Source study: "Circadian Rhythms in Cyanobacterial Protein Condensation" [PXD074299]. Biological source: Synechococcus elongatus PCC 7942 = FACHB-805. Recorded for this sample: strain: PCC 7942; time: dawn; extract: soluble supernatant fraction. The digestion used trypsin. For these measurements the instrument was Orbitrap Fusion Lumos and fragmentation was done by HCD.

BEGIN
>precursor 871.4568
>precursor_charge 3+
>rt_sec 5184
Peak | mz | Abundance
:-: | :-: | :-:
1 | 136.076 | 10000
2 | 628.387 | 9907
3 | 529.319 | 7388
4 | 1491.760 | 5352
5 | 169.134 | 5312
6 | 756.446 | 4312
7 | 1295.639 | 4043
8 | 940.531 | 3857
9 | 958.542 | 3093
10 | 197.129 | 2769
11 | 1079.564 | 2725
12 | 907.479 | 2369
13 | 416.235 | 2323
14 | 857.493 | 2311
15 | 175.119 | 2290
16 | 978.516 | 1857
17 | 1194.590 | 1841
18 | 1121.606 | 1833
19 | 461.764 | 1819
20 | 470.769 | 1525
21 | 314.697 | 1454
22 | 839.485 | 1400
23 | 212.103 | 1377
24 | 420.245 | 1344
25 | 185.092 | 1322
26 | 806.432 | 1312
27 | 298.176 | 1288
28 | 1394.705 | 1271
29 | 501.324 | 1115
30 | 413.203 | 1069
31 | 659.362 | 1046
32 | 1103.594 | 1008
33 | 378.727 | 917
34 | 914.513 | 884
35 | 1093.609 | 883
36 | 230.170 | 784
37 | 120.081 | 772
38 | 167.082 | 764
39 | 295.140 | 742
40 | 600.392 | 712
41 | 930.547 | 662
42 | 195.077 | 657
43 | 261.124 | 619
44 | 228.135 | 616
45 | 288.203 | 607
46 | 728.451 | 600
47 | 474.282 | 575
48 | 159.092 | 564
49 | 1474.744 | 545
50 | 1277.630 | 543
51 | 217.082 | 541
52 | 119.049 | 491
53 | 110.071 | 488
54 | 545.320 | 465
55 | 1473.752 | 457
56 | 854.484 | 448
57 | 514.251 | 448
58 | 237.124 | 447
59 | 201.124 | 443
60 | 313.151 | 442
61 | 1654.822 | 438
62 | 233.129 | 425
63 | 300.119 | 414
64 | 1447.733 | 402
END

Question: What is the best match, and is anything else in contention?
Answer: (tmt)-GEIVQTTYPVTDTATFNAWLR (0.99)

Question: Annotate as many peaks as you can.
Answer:
imm(Y): 136.076
b4: 628.387
b3: 529.319
y13: 1491.760
internal PV-CO: 169.134
b5: 756.446
y11: 1295.639
b7-H2O: 940.531
b7: 958.542
internal PV: 197.129
y9: 1079.564
y7: 907.479
b2: 416.235
b6: 857.493
y1: 175.119
y8: 978.516
y10: 1194.590
b8: 1121.606
b6-H2O: 839.485
y6: 806.432
internal PVT: 298.176
y12: 1394.705
a3: 501.324
internal PVTD: 413.203
y5: 659.362
b8-H2O: 1103.594
a8: 1093.609
whole tag: 230.170
imm(F): 120.081
a4: 600.392
a7: 930.547
internal YP: 261.124
internal VQ: 228.135
y2: 288.203
a5: 728.451
y3: 474.282
imm(W): 159.092
y13-NH3: 1474.744
y11-H2O: 1277.630
internal TD: 217.082
y4: 545.320
y13-H2O: 1473.752
internal PVTDT: 514.251
internal VT: 201.124
y14: 1654.822
internal YP-CO: 233.129

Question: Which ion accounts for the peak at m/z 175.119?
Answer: The signal at m/z 175.119 corresponds to y1, namely the last residue (R), charge 1+.

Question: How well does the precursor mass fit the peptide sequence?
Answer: Taking 871.4568 as the calculated m/z, the error equals 0.0 ppm.